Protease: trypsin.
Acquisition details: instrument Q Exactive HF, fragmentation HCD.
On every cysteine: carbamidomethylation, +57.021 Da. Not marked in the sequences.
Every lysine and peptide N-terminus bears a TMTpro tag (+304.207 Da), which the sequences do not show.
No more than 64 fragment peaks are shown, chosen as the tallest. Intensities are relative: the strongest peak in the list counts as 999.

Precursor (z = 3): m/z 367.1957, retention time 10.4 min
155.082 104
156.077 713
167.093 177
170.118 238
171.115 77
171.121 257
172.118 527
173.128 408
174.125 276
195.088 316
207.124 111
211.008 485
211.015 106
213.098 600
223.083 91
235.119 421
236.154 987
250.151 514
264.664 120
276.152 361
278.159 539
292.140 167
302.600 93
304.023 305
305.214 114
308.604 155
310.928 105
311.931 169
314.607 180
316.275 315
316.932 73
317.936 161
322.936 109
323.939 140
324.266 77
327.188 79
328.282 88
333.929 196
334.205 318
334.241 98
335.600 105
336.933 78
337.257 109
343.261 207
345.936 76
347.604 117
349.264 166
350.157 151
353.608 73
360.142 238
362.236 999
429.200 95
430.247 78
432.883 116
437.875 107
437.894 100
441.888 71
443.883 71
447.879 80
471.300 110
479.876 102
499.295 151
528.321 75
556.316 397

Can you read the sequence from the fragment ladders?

The neutral mass of the precursor (m/z 367.1957, 3+) is 1098.565 Da.

y ladder as read from the C-terminus, with water plus a proton (19.018) as the base:
y1 156.077: +137.059 = H
y2 213.098: +57.021 = G
y3 350.157: +137.059 = H
Gap between the last y ion and the whole peptide (MH+): 749.42 = a stretch that the mass alone does not identify

The b ions, taken from the N-terminus, build up from a proton (1.007):
b1 362.236: +361.229 = G with the terminal +304.21
b2 499.295: +137.059 = H
b3 556.316: +57.021 = G

From b 556.316, y 350.157 and the neutral mass: 194.11 = a mass that would fit P + P

These singly charged ions give only part of the sequence: GHG[194.11]HGH.

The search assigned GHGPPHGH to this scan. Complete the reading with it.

194.11 Da is PP, whose residues add up to 194.106.
Total: 1098.564 Da calculated, 1098.565 Da from the precursor.

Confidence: 0.99
Fragment matches: 156.077 (y1); 195.088 (y2-H2O); 213.098 (y2); 250.151 (b2++); 292.140 (int. HGP); 305.214 (cleaved tag); 327.188 (b4++); 334.241 (a1); 350.157 (y3); 362.236 (b1); 429.200 (y4-H2O); 471.300 (a2); 499.295 (b2); 528.321 (a3); 556.316 (b3)